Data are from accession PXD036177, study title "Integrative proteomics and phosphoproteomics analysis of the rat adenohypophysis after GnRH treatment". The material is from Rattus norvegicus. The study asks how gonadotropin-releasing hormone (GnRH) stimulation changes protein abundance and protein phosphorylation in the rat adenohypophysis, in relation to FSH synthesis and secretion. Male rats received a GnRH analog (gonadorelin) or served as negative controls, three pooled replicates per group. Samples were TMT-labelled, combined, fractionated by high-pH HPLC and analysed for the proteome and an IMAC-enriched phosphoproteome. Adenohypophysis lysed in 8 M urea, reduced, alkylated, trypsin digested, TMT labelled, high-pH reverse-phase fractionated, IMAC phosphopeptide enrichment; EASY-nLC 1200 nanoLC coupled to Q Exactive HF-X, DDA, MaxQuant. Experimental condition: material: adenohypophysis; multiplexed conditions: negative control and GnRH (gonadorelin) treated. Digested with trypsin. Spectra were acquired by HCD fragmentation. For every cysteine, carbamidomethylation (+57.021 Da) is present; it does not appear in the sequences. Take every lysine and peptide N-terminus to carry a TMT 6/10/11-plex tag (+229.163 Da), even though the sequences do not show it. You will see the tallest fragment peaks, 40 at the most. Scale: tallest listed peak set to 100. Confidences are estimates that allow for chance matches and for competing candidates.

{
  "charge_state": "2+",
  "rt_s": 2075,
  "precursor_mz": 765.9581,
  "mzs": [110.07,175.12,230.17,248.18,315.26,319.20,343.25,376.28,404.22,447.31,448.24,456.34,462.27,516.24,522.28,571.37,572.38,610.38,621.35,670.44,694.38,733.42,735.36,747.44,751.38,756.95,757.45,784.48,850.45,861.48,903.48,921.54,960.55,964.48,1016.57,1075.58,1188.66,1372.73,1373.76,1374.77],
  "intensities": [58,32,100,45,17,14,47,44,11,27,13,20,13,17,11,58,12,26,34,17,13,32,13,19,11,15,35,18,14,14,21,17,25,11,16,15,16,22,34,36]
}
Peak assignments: 376.28 (y1 +K); 447.31 (y2 +A); 610.38 (y3 +Y); 747.44 (y4 +H); 861.48 (y5 +N); 960.55 (y6 +V); 1075.58 (y7 +D); 1188.66 (y8 +I); 343.25 (b1 +L); 456.34 (b2 +I); 571.37 (b3 +D); 670.44 (b4 +V); 784.48 (b5 +N); 921.54 (b6 +H); 315.26 (a1); 756.95 (parent-H2O^2); 757.45 (parent-NH3^2); 110.07 (Imm-H); 230.17 (cleaved tag)
Leading candidate: LIDVNHYAK
Assignment confidence: firm, 99%
PTMs: only the fixed ones
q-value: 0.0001
Stretches of unproven order: none